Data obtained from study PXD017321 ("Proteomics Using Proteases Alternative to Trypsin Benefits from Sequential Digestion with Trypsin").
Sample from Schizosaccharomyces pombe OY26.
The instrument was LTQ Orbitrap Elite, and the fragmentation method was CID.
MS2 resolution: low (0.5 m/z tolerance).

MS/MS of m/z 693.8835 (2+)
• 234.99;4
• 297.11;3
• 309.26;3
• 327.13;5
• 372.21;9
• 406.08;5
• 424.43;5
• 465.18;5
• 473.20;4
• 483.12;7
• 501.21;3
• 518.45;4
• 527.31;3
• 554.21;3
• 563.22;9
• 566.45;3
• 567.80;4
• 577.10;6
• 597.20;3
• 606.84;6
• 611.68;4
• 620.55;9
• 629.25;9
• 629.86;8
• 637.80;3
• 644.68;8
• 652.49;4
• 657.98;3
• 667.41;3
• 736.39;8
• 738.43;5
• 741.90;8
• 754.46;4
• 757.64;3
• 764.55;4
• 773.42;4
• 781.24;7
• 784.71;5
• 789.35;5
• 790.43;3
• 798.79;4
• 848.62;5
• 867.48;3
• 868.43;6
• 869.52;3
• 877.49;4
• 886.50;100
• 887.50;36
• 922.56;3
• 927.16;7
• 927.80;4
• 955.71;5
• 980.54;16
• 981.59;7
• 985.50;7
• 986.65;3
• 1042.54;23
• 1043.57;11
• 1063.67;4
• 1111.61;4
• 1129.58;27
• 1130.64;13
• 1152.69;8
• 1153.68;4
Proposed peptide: [Acetyl]-SKSGVPRLLTASE (very high, 99%)
Mods: acetylation on the N-terminus | Chemical formula: C59H103N17O21 | Calculated mass: 1385.7514 Da | Mass error: +0.7 ppm | Matched intensity: 65% | Backbone bonds with an ion: 10 of 12 | Organism: Schizosaccharomyces pombe | Order not fixed by the main ion series: T10-A11, S12-E13
Peak labels: 234.99 is y(2), 327.13 is b(3)-18, 473.20 is a(5), 483.12 is b(5)-18, 501.21 is b(5), 620.55 is b(12)^2+ or y(12)-18^2+, 629.25 is y(12)^2+, 736.39 is b(7)-18, 754.46 is b(7), 789.35 is y(7), 867.48 is b(8), 868.43 is y(8)-18, 886.50 is y(8), 887.50 is y(8) isotope, 980.54 is b(9), 981.59 is b(9) isotope, 985.50 is y(9), 986.65 is y(9) isotope, 1042.54 is y(10), 1043.57 is y(10) isotope, 1063.67 is b(10)-18, 1111.61 is y(11)-18, 1129.58 is y(11), 1130.64 is y(11) isotope, 1152.69 is b(11), 1153.68 is b(11) isotope